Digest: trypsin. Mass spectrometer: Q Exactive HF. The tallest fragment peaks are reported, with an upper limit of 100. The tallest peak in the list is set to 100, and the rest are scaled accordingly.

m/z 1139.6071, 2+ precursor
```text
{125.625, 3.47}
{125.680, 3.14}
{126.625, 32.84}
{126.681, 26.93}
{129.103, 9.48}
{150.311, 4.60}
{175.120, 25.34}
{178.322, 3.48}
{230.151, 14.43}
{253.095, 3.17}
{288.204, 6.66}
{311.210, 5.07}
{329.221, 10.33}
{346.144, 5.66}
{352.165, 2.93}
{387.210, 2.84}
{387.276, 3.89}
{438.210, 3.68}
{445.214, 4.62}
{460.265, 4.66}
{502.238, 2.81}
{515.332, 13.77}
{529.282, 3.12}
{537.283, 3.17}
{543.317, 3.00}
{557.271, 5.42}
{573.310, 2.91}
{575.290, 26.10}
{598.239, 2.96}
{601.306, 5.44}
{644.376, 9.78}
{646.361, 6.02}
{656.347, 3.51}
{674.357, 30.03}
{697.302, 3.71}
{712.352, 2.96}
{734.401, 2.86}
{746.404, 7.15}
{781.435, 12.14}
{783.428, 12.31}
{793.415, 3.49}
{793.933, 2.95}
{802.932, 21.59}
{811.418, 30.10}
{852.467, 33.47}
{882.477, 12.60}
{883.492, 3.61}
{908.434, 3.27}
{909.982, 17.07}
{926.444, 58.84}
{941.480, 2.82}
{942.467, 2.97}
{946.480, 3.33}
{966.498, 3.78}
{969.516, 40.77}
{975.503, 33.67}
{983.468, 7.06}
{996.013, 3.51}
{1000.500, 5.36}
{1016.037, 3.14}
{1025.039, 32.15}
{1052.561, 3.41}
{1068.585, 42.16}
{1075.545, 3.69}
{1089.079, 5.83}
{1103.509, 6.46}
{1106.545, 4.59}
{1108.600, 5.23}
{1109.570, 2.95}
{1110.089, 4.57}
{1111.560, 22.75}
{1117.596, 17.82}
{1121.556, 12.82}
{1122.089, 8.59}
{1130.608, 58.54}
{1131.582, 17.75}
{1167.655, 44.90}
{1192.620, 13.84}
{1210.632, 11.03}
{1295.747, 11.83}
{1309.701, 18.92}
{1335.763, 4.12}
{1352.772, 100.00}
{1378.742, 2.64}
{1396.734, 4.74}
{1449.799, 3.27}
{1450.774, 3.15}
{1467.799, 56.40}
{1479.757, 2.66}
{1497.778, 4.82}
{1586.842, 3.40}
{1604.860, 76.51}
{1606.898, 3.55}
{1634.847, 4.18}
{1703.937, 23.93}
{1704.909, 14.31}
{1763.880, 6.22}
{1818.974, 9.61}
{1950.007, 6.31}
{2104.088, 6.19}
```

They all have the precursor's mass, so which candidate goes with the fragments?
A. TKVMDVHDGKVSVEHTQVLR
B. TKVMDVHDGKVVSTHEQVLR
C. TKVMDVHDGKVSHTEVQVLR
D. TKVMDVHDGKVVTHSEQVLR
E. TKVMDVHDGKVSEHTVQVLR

B
The b and y ions that match come to 37 for A, 42 for B, 35 for C, 39 for D and 35 for E.

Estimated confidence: 0.99
Ions assigned:
175.120 y1
230.151 b2
253.095 internal HD
288.204 y2
311.210 b3-H2O
329.221 b3
346.144 internal VMD
352.165 internal DVH
387.276 y3
438.210 internal HDGK
445.214 internal VMDV
460.265 b4
515.332 y4
575.290 b5
644.376 y5
646.361 a6
656.347 b6-H2O
674.357 b6
734.401 y13(2+)
781.435 y6
783.428 a7
793.415 b7-H2O
793.933 y14-H2O(2+)
802.932 y14(2+)
811.418 b7
852.467 y15(2+)
882.477 y7
908.434 b8-H2O
909.982 y16(2+)
926.444 b8
946.480 b17(2+)
966.498 y17-H2O(2+)
969.516 y8
975.503 y17(2+)
983.468 b9
996.013 b18(2+)
1016.037 y18-H2O(2+)
1025.039 y18(2+)
1052.561 b19(2+)
1068.585 y9
1089.079 y19(2+)
1111.560 b10
1130.608 prec-H2O(2+)
1167.655 y10
1192.620 b11-H2O
1210.632 b11
1295.747 y11
1309.701 b12
1352.772 y12
1396.734 b13
1449.799 y13-H2O
1450.774 y13-NH3
1467.799 y13
1497.778 b14
1586.842 y14-H2O
1604.860 y14
1634.847 b15
1703.937 y15
1763.880 b16
1950.007 y17
2104.088 b19